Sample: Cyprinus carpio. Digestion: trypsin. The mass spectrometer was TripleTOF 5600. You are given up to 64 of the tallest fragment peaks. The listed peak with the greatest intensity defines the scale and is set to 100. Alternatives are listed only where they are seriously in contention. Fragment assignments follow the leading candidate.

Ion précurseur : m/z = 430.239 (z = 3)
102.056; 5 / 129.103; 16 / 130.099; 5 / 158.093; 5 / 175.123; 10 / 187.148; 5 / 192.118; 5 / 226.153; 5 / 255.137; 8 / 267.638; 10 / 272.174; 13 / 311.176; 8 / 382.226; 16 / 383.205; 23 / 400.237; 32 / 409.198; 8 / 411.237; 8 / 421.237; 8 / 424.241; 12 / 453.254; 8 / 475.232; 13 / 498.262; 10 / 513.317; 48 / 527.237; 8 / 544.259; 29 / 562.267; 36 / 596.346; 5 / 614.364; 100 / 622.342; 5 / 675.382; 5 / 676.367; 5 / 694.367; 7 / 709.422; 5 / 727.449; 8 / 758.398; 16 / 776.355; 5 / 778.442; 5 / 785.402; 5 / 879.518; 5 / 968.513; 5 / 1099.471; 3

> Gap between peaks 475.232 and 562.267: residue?
The observed gap, 87.035, agrees with the residue mass of serine (S), 87.032.

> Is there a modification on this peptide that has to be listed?
Yes, the peptide has oxidation on M4.

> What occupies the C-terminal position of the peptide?
That is arginine (R).

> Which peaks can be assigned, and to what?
{"y2": 272.174, "y3": 400.237, "y4": 513.317, "y5": 614.364, "y6": 727.449, "b4": 475.232, "b5": 562.267, "y1-NH3": 158.093, "y3-NH3": 383.205, "y5-H2O": 596.346, "b3-NH3": 311.176, "b4-CH4SO": 411.237, "b5-H2O": 544.259, "b7-H2O": 758.398, "precursor-H2O³⁺": 424.241}

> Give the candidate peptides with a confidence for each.
1. KAQM[+15.9949]SLTIQPR [0.99]